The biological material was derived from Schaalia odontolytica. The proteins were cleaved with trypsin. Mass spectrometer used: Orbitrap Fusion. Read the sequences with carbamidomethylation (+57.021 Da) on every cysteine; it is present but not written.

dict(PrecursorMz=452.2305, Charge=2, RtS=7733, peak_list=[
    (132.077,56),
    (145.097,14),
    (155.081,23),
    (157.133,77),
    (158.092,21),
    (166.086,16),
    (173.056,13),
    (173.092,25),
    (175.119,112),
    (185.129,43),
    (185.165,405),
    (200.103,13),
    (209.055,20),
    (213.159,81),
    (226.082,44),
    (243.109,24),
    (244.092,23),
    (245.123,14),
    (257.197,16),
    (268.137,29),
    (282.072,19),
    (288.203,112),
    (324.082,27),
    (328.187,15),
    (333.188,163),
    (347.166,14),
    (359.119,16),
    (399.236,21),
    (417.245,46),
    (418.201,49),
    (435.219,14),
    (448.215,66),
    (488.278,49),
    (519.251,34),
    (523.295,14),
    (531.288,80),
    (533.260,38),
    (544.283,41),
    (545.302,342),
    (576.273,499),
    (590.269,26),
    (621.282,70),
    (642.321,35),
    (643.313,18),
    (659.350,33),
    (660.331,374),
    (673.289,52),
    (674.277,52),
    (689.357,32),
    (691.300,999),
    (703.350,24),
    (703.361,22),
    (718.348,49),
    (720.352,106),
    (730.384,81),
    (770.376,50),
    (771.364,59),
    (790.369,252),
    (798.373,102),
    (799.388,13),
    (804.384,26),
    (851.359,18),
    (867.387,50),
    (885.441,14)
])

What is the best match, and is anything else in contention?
{"LVDGADASR": "99%"}

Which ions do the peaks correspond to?
y1-NH3 158.092
internal DG 173.056
y1 175.119
a2 185.165
b2 213.159
internal DGA 244.092
y2-NH3 245.123
b3 328.187
y3 333.188
internal DGAD 359.119
y4 448.215
y5 519.251
y6 576.273
y7-H2O 673.289
y7-NH3 674.277
y7 691.300
y8 790.369

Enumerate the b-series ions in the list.
b2 and b3.

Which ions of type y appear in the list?
y1, y3, y4, y5, y6, y7 and y8.

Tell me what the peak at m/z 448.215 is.
Peak at m/z 448.215, assigned y4: the last 4 residues (DASR), charge 1+.